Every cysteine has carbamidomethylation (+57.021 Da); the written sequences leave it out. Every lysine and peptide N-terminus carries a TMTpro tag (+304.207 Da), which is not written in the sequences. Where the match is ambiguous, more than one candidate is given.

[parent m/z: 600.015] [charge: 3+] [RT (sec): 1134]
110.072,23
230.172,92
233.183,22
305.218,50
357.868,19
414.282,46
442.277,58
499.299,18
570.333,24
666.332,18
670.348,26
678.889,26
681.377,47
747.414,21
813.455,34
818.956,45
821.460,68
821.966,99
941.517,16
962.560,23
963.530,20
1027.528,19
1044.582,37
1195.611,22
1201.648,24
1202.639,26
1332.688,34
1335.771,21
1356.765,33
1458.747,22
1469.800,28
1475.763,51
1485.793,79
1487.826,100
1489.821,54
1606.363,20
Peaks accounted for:
681.377 y3+ +KDD
1356.765 y7+
678.889 y7++
442.277 b1+ +H
499.299 b2+ +G
570.333 b3+ +A
414.282 a1+
110.072 imm. H
305.218 cleaved tag
Match: HGAKDKDD (prob. 98%)
Formula: C59[13C]21H131N15[15N]6O24 | Calculated monoisotopic mass: 1797.0202 Da | Observed mass: 1797.023 Da | Residues the ladder does not order: K4-D5, K6-D8

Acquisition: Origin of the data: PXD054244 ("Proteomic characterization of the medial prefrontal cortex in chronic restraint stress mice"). Sample origin: Mus musculus. The sample: material: medial prefrontal cortex. Digest: trypsin. Mass spectrometer: Orbitrap Fusion Lumos.